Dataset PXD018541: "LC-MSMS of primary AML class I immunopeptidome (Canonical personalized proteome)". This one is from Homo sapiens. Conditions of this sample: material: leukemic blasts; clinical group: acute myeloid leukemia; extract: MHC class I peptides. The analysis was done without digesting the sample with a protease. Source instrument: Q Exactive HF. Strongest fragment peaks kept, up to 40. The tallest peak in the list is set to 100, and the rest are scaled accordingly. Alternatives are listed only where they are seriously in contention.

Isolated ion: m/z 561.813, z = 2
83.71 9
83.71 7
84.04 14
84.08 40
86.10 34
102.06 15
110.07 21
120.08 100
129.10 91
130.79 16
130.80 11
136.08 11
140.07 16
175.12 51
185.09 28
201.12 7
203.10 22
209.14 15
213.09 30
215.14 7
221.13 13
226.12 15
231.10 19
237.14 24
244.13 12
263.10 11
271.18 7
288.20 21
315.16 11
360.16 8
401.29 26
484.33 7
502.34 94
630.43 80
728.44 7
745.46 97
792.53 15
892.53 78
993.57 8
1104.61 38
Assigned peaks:
120.08 F immonium
745.46 y6+
502.34 y4+
630.43 y5+
892.53 y7+
175.12 y1+
84.08 K-NH3 immonium
86.10 L/I immonium
213.09 b2-H2O+
401.29 y3+
203.10 a2+
288.20 y2+
231.10 b2+
102.06 a1+
84.04 E-H2O immonium
244.13 DK internal
263.10 FD internal
993.57 y8+
360.16 b3-H2O+
271.18 y2-NH3+
484.33 y4-H2O+
215.14 TI internal
728.44 y6-NH3+
Proposed peptide: ETFDKTILR (99%)
Modified residues: none; Elemental formula: C50H83N13O16; Share of listed intensity explained: 69%; Backbone bonds with an ion: 8 of 8; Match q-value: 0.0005; Source protein: Zinc finger CCHC domain-containing protein 2 (ZCCHC2, Q9C0B9); Residues: 408-416; Organism: Homo sapiens; Measured neutral mass: 1121.611 Da; Order not shown by the fragments: none